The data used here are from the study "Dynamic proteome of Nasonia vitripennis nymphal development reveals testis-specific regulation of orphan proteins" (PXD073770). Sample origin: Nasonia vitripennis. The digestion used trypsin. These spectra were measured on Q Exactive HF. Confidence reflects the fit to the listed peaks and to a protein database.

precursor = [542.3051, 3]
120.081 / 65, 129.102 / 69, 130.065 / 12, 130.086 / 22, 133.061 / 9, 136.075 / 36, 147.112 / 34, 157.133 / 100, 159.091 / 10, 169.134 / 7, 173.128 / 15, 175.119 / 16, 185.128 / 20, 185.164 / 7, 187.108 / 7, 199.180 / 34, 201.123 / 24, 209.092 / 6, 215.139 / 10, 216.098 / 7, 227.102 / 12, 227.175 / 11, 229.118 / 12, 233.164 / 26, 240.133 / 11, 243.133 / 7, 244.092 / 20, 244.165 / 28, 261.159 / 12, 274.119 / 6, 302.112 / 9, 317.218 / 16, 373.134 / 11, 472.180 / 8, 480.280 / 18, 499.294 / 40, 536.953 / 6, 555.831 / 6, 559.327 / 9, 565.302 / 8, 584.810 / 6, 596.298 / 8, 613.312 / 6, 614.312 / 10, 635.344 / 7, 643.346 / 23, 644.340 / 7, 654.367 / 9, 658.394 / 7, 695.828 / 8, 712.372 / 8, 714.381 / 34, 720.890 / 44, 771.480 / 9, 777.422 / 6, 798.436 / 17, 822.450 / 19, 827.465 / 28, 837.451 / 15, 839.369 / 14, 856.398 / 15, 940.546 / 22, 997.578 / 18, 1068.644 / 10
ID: AIDQEKLLAYYGLK
Confidence in the match: almost certain
Modifications: none | Explained intensity: 46% | Protein match: Tripeptidyl-peptidase 2 (100122357, A0A7M7IQV3) | Protein positions: 1118-1131 | Taxon: Nasonia vitripennis | Residues the ladder does not order: A1-I2, D3-E5, G12-L13
Fragment ions: 129.102 is y1-H2O, 130.086 is y1-NH3, 136.075 is Imm-Y, 147.112 is y1, 157.133 is a2, 185.128 is b2, 317.218 is y3, 373.134 is int. DQE, 480.280 is y4, 643.346 is y5, 654.367 is y11-H2O^2, 712.372 is y12-NH3^2, 714.381 is y6, 720.890 is y12^2, 798.436 is b7, 827.465 is y7, 940.546 is y8, 1068.644 is y9
Probably mixed in: TNDWIPEIVNAAKR [z=3] - 175.119 is y1, 216.098 is b2, 559.327 is y5, 658.394 is y6, 771.480 is y7, 997.578 is y9